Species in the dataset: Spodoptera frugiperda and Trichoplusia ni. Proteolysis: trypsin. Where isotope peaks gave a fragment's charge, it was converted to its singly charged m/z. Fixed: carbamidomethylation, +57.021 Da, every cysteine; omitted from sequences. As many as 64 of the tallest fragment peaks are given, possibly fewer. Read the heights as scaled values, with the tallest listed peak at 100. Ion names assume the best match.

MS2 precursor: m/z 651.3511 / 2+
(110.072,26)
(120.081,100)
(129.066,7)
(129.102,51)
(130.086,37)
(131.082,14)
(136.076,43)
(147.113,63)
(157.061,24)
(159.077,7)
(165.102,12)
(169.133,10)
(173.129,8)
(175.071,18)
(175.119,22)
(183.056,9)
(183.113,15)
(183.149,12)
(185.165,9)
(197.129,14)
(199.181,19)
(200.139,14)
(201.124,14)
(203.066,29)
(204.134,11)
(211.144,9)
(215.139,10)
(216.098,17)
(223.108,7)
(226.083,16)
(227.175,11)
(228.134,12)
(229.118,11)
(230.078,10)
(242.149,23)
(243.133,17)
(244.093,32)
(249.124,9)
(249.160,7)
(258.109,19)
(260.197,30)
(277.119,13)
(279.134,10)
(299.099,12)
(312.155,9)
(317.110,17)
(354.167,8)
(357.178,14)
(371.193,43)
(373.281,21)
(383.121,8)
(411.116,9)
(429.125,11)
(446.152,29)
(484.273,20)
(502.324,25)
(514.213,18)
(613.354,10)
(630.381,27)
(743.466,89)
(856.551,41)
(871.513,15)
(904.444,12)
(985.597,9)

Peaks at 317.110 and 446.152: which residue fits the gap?
Gap of 129.042 observed, consistent with residue mass 129.043 for glutamate (E).

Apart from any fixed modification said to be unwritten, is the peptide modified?
None to report.

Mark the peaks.
y1 +K (147.113); y2 +L (260.197); y3 +L (373.281); y4 +E (502.324); y5 +Q (630.381); y6 +L (743.466); y7 +I (856.551); y8 +E (985.597); b2 +SD (203.066); b3 +N (317.110); b4 +E (446.152); y1-H2O (129.102); y1-NH3 (130.086); y5-NH3 (613.354); b3-H2O (299.099); b4-NH3 (429.125); a2 (175.071); int. NEI (357.178); int. LQE (371.193); int. EILQ (484.273)

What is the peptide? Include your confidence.
SDNEILQELLK
Certainty: 99%
Not ruled out: n/a

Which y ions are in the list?
y1, y2, y3, y4, y5, y6, y7 and y8.

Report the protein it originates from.
Protein nessun dorma (LOC118281720, A0A9R0EXH0, Spodoptera frugiperda), residues 10 to 20 (not unique: other genes encoding it, 2).